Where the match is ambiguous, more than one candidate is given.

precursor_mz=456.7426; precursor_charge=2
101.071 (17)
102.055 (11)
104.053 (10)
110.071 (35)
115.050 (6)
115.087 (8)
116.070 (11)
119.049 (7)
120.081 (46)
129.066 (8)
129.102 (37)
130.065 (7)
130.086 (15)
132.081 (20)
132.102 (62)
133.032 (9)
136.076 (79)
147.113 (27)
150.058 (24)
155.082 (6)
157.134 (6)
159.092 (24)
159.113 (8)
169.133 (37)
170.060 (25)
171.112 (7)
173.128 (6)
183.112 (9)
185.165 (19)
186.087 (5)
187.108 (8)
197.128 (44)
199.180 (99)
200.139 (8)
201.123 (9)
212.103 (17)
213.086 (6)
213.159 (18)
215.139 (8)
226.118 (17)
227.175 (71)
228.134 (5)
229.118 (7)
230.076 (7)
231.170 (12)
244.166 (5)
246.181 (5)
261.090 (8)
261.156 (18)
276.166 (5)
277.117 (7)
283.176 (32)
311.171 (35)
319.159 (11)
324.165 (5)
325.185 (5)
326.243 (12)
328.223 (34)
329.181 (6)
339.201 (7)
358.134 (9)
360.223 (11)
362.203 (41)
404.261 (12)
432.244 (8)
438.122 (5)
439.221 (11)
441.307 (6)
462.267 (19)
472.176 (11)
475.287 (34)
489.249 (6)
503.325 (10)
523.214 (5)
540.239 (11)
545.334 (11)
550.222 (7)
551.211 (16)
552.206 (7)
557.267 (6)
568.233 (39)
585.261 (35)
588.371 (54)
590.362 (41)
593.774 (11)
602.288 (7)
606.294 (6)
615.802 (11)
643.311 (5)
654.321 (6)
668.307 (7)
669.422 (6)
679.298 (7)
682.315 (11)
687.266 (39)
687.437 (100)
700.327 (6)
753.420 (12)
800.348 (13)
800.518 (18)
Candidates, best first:
1. GGQDNIPVL (80%)
Marked peaks: Imm-Q (101.07) | b2 (115.05) | y1 (132.10) | y2-H2O (213.16) | y2 (231.17) | y3 (328.22) | b4 (358.13) | y4 (441.31) | b5 (472.18) | a6 (557.27) | b6-NH3 (568.23) | b6 (585.26) | a7 (654.32) | b7 (682.32)

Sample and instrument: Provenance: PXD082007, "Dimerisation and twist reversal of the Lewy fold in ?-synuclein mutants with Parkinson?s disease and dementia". Taxon: Homo sapiens. Conditions of this sample: material: brain; extract: sarkosyl-insoluble fraction; method: label-free LC-MS/MS, Q Exactive Plus. Protein cleavage by trypsin. Fragmentation used: HCD.